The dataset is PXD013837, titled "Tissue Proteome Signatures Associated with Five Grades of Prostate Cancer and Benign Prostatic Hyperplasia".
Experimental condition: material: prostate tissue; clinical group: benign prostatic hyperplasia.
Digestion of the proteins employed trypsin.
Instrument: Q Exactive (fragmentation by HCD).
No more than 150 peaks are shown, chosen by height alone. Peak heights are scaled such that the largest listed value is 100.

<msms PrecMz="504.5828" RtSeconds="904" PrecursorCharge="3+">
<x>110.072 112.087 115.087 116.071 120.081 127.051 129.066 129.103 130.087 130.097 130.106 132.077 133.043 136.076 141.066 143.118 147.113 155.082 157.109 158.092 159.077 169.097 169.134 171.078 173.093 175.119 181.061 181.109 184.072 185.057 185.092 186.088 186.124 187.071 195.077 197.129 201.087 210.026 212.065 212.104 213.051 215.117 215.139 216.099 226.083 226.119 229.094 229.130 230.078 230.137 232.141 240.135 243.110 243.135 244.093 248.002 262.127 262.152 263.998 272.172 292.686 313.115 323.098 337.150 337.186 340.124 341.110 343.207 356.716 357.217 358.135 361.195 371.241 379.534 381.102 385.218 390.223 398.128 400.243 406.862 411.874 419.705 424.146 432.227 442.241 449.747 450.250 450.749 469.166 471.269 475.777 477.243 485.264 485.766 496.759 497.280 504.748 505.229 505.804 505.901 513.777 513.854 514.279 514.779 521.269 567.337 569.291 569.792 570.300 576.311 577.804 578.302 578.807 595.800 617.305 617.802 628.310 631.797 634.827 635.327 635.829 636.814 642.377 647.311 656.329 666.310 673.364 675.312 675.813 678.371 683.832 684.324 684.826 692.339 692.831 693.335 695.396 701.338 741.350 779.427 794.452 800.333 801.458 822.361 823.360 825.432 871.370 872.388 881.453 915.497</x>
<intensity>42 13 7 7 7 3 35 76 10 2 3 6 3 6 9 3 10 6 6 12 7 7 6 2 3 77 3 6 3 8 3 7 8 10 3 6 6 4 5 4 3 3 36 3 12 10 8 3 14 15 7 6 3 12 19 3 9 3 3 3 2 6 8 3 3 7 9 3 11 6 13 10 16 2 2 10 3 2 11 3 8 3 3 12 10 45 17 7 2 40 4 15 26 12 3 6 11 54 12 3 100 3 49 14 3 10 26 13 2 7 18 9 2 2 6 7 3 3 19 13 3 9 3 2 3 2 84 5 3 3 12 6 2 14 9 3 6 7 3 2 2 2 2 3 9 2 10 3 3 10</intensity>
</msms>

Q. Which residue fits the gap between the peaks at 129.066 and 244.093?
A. The observed gap, 115.027, agrees with the residue mass of aspartate (D), 115.027.

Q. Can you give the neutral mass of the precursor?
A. 1510.727 Da, calculated as (m/z − 1.00728) × 3.

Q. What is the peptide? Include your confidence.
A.
1. GADNQGAGEQGRPVR	confident, 99%

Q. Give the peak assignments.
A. 175.119 y1 | 371.241 y3 | 186.124 y3^2+ | 292.686 y5^2+ | 356.716 y6^2+ | 449.747 y8^2+ | 485.264 y9^2+ | 513.777 y10^2+ | 577.804 y11^2+ | 634.827 y12^2+ | 692.339 y13^2+ | 129.066 b2 | 244.093 b3 | 358.135 b4 | 157.109 y1-H2O | 158.092 y1-NH3 | 567.337 y5-NH3 | 695.396 y6-NH3 | 881.453 y8-NH3 | 569.291 y11-NH3^2+ | 683.832 y13-NH3^2+ | 226.083 b3-H2O | 340.124 b4-H2O | 341.110 b4-NH3 | 469.166 b5-NH3 | 216.099 a3 | 186.088 internal-GAG | 112.087 immonium R-NH3 | 357.217 y6^2+ M+1 | 450.250 y8^2+ M+1 | 450.749 y8^2+ M+2 | 485.766 y9^2+ M+1 | 514.279 y10^2+ M+1 | 514.779 y10^2+ M+2 | 569.792 y11-NH3^2+ M+1 | 578.302 y11^2+ M+1 | 578.807 y11^2+ M+2 | 635.327 y12^2+ M+1 | 635.829 y12^2+ M+2

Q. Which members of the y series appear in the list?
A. y1, y3, y5, y6, y8, y9, y10, y11, y12 and y13.

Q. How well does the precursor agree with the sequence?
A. The calculated m/z is 504.5818, so the error is +1.9 ppm.

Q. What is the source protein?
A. Y-box-binding protein 1 (YBX1, P67809), residues 220 to 234.